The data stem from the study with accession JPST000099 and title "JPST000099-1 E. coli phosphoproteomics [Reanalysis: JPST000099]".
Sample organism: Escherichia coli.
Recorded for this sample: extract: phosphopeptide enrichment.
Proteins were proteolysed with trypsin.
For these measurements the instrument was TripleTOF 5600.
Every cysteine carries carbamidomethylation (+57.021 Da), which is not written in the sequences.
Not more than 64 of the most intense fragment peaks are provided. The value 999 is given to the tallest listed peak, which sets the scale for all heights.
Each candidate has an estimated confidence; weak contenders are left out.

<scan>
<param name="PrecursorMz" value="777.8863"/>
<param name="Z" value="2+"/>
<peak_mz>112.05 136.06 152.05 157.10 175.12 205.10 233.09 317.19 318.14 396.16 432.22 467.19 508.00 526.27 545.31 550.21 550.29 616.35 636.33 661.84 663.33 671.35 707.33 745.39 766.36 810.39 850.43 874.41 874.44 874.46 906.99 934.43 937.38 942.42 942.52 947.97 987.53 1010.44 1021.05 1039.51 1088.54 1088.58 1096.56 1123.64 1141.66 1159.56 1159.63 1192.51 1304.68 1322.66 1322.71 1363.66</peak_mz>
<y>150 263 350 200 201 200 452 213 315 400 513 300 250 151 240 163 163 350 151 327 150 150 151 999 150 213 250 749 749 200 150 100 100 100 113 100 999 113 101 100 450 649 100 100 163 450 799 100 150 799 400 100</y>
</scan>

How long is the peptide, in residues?
14 residues in total.

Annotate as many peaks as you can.
  175.12 y1+
  317.19 y3+
  432.22 y4+
  545.31 y5+
  616.35 y6+
  745.39 y7+
  874.44 y8+
  987.53 y9+
  1088.54 y10+
  1322.66 y12+
  661.84 y12++
  233.09 b2+
  396.16 b3+
  467.19 b4+
  810.39 b7+
  1010.44 b9+

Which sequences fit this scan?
{"TMYATLEEAIDAAR": "99%"}

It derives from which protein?
Acidic protein MsyB (msyB, P25738), residues 2 to 15.

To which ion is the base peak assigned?
That's y7+ at m/z 745.39, in other words the last 7 residues (EAIDAAR), charge 1+.

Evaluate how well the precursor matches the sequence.
Calculated m/z: 777.8771; error: +11.9 ppm.

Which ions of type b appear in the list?
b2, b3, b4, b7 and b9.